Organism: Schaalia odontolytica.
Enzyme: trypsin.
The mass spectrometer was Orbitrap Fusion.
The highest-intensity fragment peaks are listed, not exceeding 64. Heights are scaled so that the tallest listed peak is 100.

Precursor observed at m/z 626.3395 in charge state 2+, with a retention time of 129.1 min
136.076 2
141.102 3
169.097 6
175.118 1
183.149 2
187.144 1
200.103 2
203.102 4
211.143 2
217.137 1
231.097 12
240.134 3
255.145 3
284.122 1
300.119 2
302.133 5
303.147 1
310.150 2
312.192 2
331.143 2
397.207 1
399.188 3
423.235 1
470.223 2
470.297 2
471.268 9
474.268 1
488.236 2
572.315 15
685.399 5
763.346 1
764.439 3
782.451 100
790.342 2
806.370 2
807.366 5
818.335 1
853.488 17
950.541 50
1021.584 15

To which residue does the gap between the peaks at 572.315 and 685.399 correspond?
The residue matching the gap of 113.084 is leucine or isoleucine (L/I), residue mass 113.084.

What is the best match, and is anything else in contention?
- TEAPAPITPAQR (near certain)

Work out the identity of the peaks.
175.118 y(1) +R | 471.268 y(4) +PAQ | 572.315 y(5) +T | 685.399 y(6) +I | 782.451 y(7) +P | 853.488 y(8) +A | 950.541 y(9) +P | 1021.584 y(10) +A | 231.097 b(2) +TE | 302.133 b(3) +A | 399.188 b(4) +P | 470.223 b(5) +A | 764.439 y(7)-H2O | 284.122 b(3)-H2O | 203.102 a(2) | 141.102 int AP-CO | 169.097 int AP | 183.149 int PI-CO | 200.103 int AQ | 211.143 int PI | 240.134 int APA | 312.192 int PIT

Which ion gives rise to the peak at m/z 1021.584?
That peak, m/z 1021.584, is y(10): the last 10 residues (APAPITPAQR), charge 1+.

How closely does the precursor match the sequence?
+2.0 ppm, based on a calculated m/z of 626.3382.

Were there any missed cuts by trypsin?
Zero.

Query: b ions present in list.
b2, b3, b4 and b5.